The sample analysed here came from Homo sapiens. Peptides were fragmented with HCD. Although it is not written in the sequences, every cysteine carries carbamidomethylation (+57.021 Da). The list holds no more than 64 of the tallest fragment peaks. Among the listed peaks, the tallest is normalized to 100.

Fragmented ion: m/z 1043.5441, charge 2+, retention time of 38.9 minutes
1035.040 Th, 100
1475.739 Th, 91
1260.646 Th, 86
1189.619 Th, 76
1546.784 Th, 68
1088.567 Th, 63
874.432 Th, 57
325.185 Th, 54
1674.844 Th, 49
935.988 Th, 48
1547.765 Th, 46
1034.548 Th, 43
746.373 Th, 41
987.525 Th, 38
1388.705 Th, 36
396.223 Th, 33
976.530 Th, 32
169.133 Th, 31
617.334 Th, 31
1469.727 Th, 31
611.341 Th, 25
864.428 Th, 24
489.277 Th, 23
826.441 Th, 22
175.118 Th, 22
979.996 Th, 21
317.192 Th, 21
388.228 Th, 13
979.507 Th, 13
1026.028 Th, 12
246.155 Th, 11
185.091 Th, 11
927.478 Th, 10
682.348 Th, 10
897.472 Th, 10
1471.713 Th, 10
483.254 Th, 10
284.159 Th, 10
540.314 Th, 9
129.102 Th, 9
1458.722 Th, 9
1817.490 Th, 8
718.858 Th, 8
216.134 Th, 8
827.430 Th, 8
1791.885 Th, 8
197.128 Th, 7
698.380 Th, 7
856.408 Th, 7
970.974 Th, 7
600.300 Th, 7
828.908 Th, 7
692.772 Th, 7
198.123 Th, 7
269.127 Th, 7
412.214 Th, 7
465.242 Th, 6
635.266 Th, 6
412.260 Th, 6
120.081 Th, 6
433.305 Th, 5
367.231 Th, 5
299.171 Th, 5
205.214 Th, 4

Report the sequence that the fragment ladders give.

With a charge of 2+, the precursor at m/z 1043.5441 amounts to 2085.074 Da as a neutral molecule.

y series (read from the C-terminus; start 19.018, water plus a proton):
y1 175.118: +156.100 = R
y2 246.155: +71.037 = A
y3 317.192: +71.037 = A
y4 388.228: +71.036 = A
y5 489.277: +101.049 = T
y6 617.334: +128.057 = Q
y7 746.373: +129.039 = E
y8 874.432: +128.059 = Q
y9 987.525: +113.093 = L/I
y10 1088.567: +101.042 = T
y11 1189.619: +101.052 = T
y12 1260.646: +71.027 = A
y13 1388.705: +128.059 = Q
y14 1475.739: +87.034 = S
y15 1546.784: +71.045 = A
y16 1674.844: +128.060 = Q
Mass difference, last y ion to MH+: 411.24 = residues left unassigned

b ions read from the N-terminal end; the starting point is a proton (1.007):
b2 216.134: +215.127 = a gap that may be K + S (this step gives no order)
b4 412.260: +196.126 = a gap that may be P + V (this step gives no order)
b5 540.314: +128.054 = Q
b6 611.341: +71.027 = A
b7 698.380: +87.039 = S
b8 826.441: +128.061 = Q
b9 897.472: +71.031 = A

Combined: <215.127><196.126>QASQATTLQEQTAAAR. These steps give only the mass of each gap. L stands for leucine or isoleucine, which have the same mass.

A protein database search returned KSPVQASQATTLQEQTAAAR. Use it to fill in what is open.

215.127 Da is KS, whose residues add up to 215.127.
196.126 Da is PV, whose residues add up to 196.121.
Its calculated mass is 2085.081 Da, and the precursor gives 2085.074.

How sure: 99%
Matched peaks: 169.133 int(PV-CO) | 175.118 y1 | 185.091 int(SP) | 197.128 int(PV) | 198.123 b2-H2O | 216.134 b2 | 246.155 y2 | 284.159 int(SPV) | 299.171 int(VQA) | 317.192 y3 | 325.185 int(PVQ) | 388.228 y4 | 396.223 int(PVQA) | 412.260 b4 | 483.254 int(PVQAS) | 489.277 y5 | 540.314 b5 | 600.300 y6-NH3 | 611.341 b6 | 617.334 y6 | 698.380 b7 | 746.373 y7 | 826.441 b8 | 828.908 y16-H2O^2 | 874.432 y8 | 897.472 b9 | 927.478 y18-NH3^2 | 935.988 y18^2 | 970.974 y19-NH3^2 | 979.507 y19^2 | 987.525 y9 | 1034.548 p-H2O^2 | 1035.040 p-NH3^2 | 1088.567 y10 | 1189.619 y11 | 1260.646 y12 | 1388.705 y13 | 1458.722 y14-NH3 | 1475.739 y14 | 1546.784 y15 | 1674.844 y16